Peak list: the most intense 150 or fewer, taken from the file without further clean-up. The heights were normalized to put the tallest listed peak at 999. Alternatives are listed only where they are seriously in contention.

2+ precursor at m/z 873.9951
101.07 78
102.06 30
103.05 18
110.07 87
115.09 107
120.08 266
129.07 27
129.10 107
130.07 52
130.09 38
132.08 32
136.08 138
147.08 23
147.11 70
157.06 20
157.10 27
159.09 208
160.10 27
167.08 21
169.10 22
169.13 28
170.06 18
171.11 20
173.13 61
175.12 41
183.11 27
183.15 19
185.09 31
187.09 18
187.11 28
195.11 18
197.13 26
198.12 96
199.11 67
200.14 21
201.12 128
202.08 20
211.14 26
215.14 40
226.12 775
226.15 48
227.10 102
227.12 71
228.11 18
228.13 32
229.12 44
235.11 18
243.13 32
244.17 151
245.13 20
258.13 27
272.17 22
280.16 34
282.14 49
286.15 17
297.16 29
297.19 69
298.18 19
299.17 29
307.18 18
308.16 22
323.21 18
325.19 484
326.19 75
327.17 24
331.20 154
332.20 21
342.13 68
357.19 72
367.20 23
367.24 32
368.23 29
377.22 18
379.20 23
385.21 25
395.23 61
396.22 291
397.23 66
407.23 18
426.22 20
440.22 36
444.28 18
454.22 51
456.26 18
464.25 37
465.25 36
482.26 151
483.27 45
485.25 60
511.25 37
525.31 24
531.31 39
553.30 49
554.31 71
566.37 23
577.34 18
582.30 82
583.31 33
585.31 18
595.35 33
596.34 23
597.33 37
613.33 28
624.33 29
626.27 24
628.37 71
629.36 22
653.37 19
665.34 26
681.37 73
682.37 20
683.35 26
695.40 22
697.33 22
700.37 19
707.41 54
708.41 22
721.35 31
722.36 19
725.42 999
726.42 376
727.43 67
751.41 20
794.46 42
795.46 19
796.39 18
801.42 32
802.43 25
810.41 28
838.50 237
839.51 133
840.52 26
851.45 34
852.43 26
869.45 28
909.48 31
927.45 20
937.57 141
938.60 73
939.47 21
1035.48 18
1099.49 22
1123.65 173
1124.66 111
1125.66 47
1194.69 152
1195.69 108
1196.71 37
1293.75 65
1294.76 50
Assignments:
- y1 +K, 147.11
- y2 +P, 244.17
- y3 +S, 331.20
- y4 +I, 444.28
- y5 +S, 531.31
- y6 +P, 628.37
- y7 +P, 725.42
- y8 +L, 838.50
- y9 +V, 937.57
- y10 +W, 1123.65
- y11 +A, 1194.69
- y12 +V, 1293.75
- b2 +DI, 229.12
- b4 +PQ, 454.22
- b5 +V, 553.30
- b6 +A, 624.33
- b7 +W, 810.41
- b8 +V, 909.48
- y1-H2O, 129.10
- y1-NH3, 130.09
- y2-H2O, 226.15
- y7-H2O, 707.41
- b3-H2O, 308.16
- a2, 201.12
- a3, 298.18
- a5, 525.31
- a6, 596.34
- int. PPS, 282.14
- int. QVA, 299.17
- int. PQV, 325.19
- int. VAW, 357.19
- int. LPPS, 395.23
- int. PQVA, 396.22
- int. PPSIS, 482.26
- int. QVAW, 485.25
- int. PQVAW, 582.30
- int. PQVAWV, 681.37
- immonium Q, 101.07
- immonium W, 159.09
- immonium W 13C, 160.10
- y3 13C, 332.20
- int. PQVA 13C, 397.23
- int. PPSIS 13C, 483.27
- int. PQVAW 13C, 583.31
- int. PQVAWV 13C, 682.37
- y7 13C, 726.42
- y7 13C2, 727.43
- y8 13C, 839.51
- y10 13C, 1124.66
- y10 13C2, 1125.66
- y11 13C, 1195.69
- y11 13C2, 1196.71
- y12 13C, 1294.76
Rank 1: DIPQVAWVLPPSISPK
Est. probability: 99%
PTMs: none | Molecular formula: C83H131N19O22 | Monoisotopic mass: 1745.9716 Da | Mass error: +2.3 ppm | Share of listed intensity explained: 58% | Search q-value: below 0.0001 | Protein: YTH domain-containing protein 1 (Ythdc1, Q9VZQ1) | Protein positions: 321-336 | Protein's organism: Drosophila melanogaster | Residues the ladder does not order: D1-I2, P3-Q4

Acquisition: Species sampled: Drosophila melanogaster. Protease for the digest: trypsin. Spectra from Q Exactive, fragmentation method HCD.